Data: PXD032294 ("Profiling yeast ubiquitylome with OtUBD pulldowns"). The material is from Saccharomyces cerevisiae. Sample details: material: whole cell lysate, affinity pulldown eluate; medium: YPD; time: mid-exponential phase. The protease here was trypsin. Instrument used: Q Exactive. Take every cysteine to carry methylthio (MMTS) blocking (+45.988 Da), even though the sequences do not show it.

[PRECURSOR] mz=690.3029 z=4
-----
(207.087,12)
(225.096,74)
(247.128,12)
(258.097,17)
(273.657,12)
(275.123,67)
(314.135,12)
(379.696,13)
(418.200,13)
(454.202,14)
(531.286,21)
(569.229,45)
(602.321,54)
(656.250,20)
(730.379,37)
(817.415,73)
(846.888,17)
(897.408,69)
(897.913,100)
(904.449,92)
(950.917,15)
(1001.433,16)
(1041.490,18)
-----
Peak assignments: 207.087 [b2-H2O] | 225.096 [b2] | 418.200 [y3] | 454.202 [b4] | 531.286 [y4] | 569.229 [b5] | 602.321 [y5] | 730.379 [y6] | 817.415 [y7] | 904.449 [y8] | 950.917 [y17++] | 1001.433 [y18++] | 1041.490 [y9]
Interpretation: HSTQDSTTDNGSKENDHSSQAINER
Match confidence: 99%
Modifications: none
Chemical formula: C106H168N38O49
Monoisotopic mass: 2757.1822 Da
Error: +0.1 ppm
Matched intensity: 59%
Bonds covered: 12 of 24
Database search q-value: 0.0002
Source protein: U3 small nucleolar RNA-associated protein 22 (UTP22, P53254)
Protein positions: 24-48
Organism: Saccharomyces cerevisiae